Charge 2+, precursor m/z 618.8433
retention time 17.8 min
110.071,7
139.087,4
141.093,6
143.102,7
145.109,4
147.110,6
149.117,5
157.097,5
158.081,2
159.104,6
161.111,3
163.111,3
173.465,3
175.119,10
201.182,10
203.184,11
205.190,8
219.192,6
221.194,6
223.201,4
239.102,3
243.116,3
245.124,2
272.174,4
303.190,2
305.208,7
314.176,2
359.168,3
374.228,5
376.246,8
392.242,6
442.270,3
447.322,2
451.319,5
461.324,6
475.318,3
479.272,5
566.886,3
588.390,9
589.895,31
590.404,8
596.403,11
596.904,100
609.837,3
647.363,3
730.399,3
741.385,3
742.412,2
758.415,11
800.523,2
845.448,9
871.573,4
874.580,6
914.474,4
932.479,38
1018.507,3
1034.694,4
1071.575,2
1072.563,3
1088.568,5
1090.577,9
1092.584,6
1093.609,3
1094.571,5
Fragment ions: 175.119 [y1 +R]; 758.415 [y7]; 845.448 [y8 +S]; 392.242 [b1 +[iTRAQ8plex]-S]; 479.272 [b2 +S]; 647.363 [b4 +PA]; 245.124 [y2-17]; 359.168 [y3-17]; 741.385 [y7-17]; 730.399 [b5-18]; 609.837 [precursor-18^2]
Putative IDs:
  [iTRAQ8plex]-SSPATLNSR (0.60)

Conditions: Organism(s): Sus scrofa domesticus. Proteins were cut into peptides with trypsin. Precursors were fragmented using HCD; instrument: Orbitrap Fusion.